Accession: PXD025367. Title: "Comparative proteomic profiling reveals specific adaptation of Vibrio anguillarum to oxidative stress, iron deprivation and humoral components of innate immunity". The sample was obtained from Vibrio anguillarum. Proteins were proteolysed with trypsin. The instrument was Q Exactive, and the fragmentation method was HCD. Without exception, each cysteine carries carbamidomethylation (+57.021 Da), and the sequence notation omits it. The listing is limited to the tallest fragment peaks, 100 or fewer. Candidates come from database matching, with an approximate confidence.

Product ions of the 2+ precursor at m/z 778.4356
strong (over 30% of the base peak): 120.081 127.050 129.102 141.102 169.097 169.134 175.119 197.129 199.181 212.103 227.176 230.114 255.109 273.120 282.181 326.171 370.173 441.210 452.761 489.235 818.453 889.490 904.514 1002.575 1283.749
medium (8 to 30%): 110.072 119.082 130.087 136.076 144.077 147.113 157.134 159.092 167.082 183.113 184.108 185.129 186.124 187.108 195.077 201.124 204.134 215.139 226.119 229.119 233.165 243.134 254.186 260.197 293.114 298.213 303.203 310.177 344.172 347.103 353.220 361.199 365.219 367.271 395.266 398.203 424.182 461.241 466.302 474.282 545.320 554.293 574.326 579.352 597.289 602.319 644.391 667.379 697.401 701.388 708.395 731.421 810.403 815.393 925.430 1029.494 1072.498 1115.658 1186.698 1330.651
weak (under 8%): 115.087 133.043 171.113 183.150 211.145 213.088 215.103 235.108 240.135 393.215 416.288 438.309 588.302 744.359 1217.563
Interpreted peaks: 175.12 is y1 +R, 361.20 is y2 +W, 474.28 is y3 +L, 545.32 is y4 +A, 644.39 is y5 +V, 731.42 is y6 +S, 818.45 is y7 +S, 889.49 is y8 +A, 1002.58 is y9 +L, 1115.66 is y10 +L, 1186.70 is y11 +A, 1283.75 is y12 +P, 273.12 is b2 +[Carbamyl]-TQ, 370.17 is b3 +P, 441.21 is b4 +A, 554.29 is b5 +L, 667.38 is b6 +L, 344.17 is y2-NH3, 697.40 is y13-H2O^2, 255.11 is b2-H2O, 424.18 is b4-NH3, 282.18 is internal-PAL, 298.21 is internal-ALL, 395.27 is internal-PALL, 466.30 is internal-PALLA, 159.09 is Imm-W
Putative IDs:
- [Carbamyl]-TQPALLASSVALWR 0.90
Calculated mass: 1554.8518 Da; Order taken from the database: T1-Q2